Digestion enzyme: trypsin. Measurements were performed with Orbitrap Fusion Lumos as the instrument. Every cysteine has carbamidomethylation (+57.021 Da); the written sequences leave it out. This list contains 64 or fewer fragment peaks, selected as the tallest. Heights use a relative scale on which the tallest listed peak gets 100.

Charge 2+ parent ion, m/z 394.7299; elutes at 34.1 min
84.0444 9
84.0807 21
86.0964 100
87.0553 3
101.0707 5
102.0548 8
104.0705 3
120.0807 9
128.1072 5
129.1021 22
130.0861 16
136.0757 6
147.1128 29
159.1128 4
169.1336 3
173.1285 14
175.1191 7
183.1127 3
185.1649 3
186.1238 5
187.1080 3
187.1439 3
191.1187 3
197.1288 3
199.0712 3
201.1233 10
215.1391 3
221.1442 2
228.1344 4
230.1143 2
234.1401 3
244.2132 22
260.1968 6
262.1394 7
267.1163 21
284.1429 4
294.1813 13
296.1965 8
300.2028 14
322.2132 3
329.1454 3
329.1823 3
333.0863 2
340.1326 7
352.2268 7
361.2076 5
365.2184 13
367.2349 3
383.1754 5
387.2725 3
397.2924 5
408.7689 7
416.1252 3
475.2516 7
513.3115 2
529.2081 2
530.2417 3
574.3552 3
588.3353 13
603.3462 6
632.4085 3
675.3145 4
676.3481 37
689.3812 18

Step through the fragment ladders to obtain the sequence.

The precursor appears at m/z 394.7299 with charge 2+; its neutral mass is 787.445 Da.

y ladder as read from the C-terminus, with water plus a proton (19.018) as the base:
y1 147.1128: +128.0950 = K
y2 262.1394: +115.0266 = D
y3 361.2076: +99.0682 = V
y4 475.2516: +114.0440 = N
y5 588.3353: +113.0837 = L/I
y6 689.3812: +101.0459 = T
Delta mass, final y ion to intact peptide (MH+): 99.07 = V

So the match is VTLNVDK, and its mass works out to 787.444 Da. The ladders do not distinguish L from I.

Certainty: 0.99
Labelled peaks:
147.1128 y1
262.1394 y2
361.2076 y3
475.2516 y4
588.3353 y5
689.3812 y6
201.1233 b2
129.1021 y1-H2O
130.0861 y1-NH3
183.1127 b2-H2O
296.1965 b3-H2O
173.1285 a2
329.1454 internal-NVD
329.1823 internal-TLN
84.0807 immonium K-NH3
86.0964 immonium L/I
87.0553 immonium N